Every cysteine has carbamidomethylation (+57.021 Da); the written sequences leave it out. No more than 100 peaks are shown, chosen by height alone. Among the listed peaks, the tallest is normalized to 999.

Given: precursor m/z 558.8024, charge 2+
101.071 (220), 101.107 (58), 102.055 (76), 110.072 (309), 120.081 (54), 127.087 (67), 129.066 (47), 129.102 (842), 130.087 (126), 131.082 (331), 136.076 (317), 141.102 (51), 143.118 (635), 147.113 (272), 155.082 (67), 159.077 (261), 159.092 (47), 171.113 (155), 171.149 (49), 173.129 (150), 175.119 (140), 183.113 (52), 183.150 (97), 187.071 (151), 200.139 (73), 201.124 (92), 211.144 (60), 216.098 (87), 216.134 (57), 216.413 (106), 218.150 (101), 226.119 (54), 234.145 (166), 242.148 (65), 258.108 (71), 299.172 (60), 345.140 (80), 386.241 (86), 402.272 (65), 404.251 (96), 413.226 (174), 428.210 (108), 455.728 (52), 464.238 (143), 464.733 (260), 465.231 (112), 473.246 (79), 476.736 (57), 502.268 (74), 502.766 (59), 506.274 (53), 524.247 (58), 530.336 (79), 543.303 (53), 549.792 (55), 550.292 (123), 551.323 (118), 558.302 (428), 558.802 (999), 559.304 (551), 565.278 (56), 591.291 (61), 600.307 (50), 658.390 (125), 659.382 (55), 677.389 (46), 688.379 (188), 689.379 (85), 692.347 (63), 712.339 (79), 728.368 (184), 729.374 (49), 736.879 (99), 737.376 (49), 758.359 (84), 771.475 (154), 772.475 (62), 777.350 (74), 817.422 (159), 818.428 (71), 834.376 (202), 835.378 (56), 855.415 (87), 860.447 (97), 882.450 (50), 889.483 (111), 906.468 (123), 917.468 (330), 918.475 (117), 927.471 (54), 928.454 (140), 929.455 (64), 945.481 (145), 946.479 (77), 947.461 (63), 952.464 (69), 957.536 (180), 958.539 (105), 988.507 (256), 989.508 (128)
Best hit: KAGPAWMVTR
Reliability: 0.90
PTMs: none
Elemental formula: C50H81N15O12S
Matched intensity: 23%
Bonds covered: 6 of 9
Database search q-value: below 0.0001
Protein: Microtubule-associated protein 6 (Map6, Q7TSJ2)
Measured neutral mass: 1115.590 Da
Residues whose order the peaks leave open: P4-A5, M7-T9
Assigned peaks:
ion	m/z
a1	101.107
imm. W	159.092
y1	175.119
b2-17	183.113
b2	200.139
y4	506.274
precursor-18(2+)	549.792
precursor-17(2+)	550.292
precursor(2+)	558.802
precursor(2+) M+1	559.304
y5	692.347
y7	860.447
y8	917.468
y8 M+1	918.475
y9	988.507
y9 M+1	989.508
Probable co-eluting peptide: GIQEHFGLSK, charge 2, m/z 558.30; its peaks: y1 147.113, b2 171.113, y2 234.145, b3 299.172, y4 404.251, y5 551.323, y6 688.379, b6 712.339, y7 817.422, b8 882.450, y8 945.481

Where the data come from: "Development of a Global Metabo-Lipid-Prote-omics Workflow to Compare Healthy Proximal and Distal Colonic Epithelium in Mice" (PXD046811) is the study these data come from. Sample origin: Mus musculus. Sample conditions: genotype: wild type; health: healthy. Digestion: trypsin. Tandem mass spectra were obtained on Q Exactive HF-X by means of HCD fragmentation.